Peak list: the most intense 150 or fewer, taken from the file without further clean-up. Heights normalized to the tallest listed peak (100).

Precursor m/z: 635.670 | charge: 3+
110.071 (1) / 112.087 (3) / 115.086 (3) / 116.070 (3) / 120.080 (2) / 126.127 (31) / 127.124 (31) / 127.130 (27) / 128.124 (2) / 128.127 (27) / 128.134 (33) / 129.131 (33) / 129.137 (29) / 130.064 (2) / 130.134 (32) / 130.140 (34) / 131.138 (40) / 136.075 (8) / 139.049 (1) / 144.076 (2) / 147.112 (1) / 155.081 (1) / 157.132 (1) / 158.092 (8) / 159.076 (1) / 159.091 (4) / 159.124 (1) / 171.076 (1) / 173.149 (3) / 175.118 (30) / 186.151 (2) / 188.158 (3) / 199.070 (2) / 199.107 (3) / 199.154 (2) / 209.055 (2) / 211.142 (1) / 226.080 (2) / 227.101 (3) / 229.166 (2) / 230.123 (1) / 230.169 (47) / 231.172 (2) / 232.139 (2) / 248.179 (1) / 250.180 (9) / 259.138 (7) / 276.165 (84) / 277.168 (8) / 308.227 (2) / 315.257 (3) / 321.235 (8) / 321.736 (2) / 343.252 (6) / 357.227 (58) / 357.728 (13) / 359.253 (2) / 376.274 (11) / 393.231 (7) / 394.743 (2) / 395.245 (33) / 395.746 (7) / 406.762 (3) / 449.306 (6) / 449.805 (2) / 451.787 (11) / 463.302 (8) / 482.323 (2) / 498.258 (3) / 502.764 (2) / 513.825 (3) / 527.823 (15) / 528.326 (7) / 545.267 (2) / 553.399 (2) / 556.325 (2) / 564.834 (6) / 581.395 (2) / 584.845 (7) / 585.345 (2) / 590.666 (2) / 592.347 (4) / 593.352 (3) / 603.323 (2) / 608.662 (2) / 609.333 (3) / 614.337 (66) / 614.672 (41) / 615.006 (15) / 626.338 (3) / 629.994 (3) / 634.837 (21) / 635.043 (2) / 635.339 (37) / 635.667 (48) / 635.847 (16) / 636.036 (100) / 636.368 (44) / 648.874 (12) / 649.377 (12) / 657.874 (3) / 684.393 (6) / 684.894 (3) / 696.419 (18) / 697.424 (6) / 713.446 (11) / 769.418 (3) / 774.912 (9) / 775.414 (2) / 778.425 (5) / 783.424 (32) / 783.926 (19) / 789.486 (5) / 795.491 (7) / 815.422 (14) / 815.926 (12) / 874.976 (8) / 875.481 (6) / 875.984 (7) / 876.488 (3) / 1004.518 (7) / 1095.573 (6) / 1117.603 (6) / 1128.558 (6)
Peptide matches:
#1 (tmt)-IRVDVLENQAM(ox)DTR [0.99]
PTMs: a TMT 6/10/11-plex tag on the N-terminus and oxidation on M11
Intensity explained: 63%
Bond coverage: 11 of 13
Residues the ladder does not order: V3-D4, M11-D12
Ions assigned: 276.165 (y2) | 614.337 (precursor-CH4SO^3+) | 357.227 (b4^2+) | 635.667 (precursor^3+) | 230.169 (intact tag) | 614.672 (precursor-CH4SO^3+ iso1) | 131.138 (reporter ion) | 130.140 (reporter ion) | 129.131 (reporter ion) | 128.134 (reporter ion) | 130.134 (reporter ion) | 127.124 (reporter ion) | 126.127 (reporter ion) | 175.118 (y1) | 129.137 (reporter ion) | 127.130 (reporter ion) | 128.127 (reporter ion) | 696.419 (b4-NH3) | 527.823 (b7^2+) | 615.006 (precursor-CH4SO^3+ iso2) | 815.422 (b12^2+) | 357.728 (b4^2+ iso1) | 648.874 (b9^2+) | 815.926 (b12^2+ iso1) | 649.377 (b9^2+ iso1) | 713.446 (b4) | 250.180 (b2^2+) | 463.302 (b6^2+) | 158.092 (y1-NH3) | 277.168 (y2 iso1) | 528.326 (b7^2+ iso1) | 259.138 (y2-NH3) | 584.845 (b8^2+) | 795.491 (b5-NH3) | 684.393 (b10^2+) | 343.252 (b1) | 697.424 (b4-NH3 iso1) | 1128.558 (y10-CH4SO) | 112.087 (immonium R-NH3) | 684.894 (b10^2+ iso1) | 629.994 (precursor-NH3^3+) | 406.762 (b5^2+) | 315.257 (a1) | 581.395 (b3-NH3) | 231.172 (intact tag iso1) | 585.345 (b8^2+ iso1) | 545.267 (y5-CH4SO) | 482.323 (b2-NH3) | 128.124 (reporter ion)

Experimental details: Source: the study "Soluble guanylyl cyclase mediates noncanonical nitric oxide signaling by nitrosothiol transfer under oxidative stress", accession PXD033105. Species listed for the study: Mus musculus and Rattus norvegicus. Proteins were proteolysed with trypsin. Acquired on Q Exactive HF.